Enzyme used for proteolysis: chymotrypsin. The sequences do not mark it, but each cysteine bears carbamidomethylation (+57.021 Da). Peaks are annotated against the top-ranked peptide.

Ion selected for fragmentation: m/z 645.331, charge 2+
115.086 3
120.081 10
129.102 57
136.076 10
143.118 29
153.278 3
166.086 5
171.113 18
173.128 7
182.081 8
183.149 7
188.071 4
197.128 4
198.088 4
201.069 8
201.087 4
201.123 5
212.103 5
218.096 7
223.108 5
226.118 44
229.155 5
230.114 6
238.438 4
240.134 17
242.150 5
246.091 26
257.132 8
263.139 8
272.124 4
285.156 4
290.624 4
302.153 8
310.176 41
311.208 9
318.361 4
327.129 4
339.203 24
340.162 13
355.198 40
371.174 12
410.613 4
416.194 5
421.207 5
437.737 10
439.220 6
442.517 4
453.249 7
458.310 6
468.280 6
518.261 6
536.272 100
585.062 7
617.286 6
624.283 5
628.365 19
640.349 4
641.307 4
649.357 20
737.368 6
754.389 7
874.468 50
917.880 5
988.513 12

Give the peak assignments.
182.081 -> y1, 310.176 -> y2, 439.220 -> y3, 536.272 -> y4, 649.357 -> y5, 874.468 -> y7, 437.737 -> y7^2, 988.513 -> y8, 171.113 -> b2, 302.153 -> b3, 416.194 -> b4, 641.307 -> b6, 754.389 -> b7, 421.207 -> y3-18, 518.261 -> y4-18, 624.283 -> b6-17, 737.368 -> b7-17, 143.118 -> a2, 212.103 -> int NP, 218.096 -> int MN-28, 226.118 -> int PQ, 242.150 -> int QI, 246.091 -> int MN, 339.203 -> int PQI, 340.162 -> int NPQ, 355.198 -> int PEK, 453.249 -> int NPQI, 468.280 -> int IPEK, 136.076 -> Y immonium

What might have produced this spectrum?
  GLMNPQIPEKY: 0.99

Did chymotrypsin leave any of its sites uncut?
1, on the C-terminal side of L2.

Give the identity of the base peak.
m/z 536.272 represents y4, namely the last 4 residues (PEKY), charge 1+.

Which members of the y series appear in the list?
y1, y2, y3, y4, y5, y7 and y8.

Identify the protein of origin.
Probable medium-chain specific acyl-CoA dehydrogenase 10, mitochondrial (acdh-10, Q22347), residues 75 to 85.